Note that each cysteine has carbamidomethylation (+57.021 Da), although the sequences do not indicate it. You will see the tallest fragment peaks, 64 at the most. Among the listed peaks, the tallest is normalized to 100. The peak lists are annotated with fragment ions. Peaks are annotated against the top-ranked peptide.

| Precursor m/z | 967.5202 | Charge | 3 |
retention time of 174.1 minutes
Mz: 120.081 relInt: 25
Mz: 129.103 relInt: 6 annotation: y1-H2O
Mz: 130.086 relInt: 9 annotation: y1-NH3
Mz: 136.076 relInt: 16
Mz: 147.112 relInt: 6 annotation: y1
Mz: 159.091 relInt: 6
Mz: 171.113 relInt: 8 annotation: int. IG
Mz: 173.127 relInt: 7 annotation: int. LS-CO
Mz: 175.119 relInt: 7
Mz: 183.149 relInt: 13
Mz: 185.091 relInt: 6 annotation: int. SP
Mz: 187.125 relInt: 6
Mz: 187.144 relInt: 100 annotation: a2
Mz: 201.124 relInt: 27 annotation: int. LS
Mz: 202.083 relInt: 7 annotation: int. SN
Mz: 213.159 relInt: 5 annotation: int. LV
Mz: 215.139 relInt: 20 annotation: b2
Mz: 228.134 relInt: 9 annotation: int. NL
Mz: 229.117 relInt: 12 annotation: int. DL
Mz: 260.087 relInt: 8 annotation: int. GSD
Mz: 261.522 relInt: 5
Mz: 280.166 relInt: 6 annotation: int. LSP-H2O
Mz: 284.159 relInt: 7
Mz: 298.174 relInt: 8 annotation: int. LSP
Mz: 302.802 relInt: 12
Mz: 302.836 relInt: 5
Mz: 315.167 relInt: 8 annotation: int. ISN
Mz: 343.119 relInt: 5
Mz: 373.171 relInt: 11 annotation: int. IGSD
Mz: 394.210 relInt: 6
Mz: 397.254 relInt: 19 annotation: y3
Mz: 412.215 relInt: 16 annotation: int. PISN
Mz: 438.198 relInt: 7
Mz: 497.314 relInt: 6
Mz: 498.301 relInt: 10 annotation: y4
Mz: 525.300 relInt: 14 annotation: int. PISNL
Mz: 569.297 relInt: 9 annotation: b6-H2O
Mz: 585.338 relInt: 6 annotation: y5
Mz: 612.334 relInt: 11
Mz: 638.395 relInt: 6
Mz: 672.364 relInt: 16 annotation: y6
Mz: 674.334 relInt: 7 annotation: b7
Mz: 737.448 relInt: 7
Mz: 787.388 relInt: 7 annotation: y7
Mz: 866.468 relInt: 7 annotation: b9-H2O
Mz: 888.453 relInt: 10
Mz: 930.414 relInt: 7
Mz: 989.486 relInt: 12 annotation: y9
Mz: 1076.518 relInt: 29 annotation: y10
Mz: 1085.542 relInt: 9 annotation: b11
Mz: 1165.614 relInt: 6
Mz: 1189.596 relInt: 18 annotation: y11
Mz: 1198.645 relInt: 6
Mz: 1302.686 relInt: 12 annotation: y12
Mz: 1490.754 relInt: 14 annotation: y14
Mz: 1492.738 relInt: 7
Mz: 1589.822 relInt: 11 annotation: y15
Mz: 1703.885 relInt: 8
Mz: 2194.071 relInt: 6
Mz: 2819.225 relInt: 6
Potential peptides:
  TIGSDLSPISNLLVSTILSTTDSSTHLK | 99%
PTMs: none | Chemical formula: C125H214N32O46 | Precursor mass error: -0.1 ppm | Matched intensity: 70% | Bond coverage: 15 of 27 | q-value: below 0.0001 | Protein: site-specific DNA-methyltransferase (adenine-specific) (PMI3142, B4F0V5) | Residues: 72-99 | Measured neutral mass: 2899.539 Da

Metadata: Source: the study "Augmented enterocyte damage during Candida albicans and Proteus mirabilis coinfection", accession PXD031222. Species in the dataset: Candida albicans and Proteus mirabilis HI4320. Sample details: strain: HI4320; medium: KBM cell culture medium; treatment: none (unconditioned medium); time: 5 h. Proteins were subjected to digestion with trypsin. Analysis was carried out on Q Exactive HF.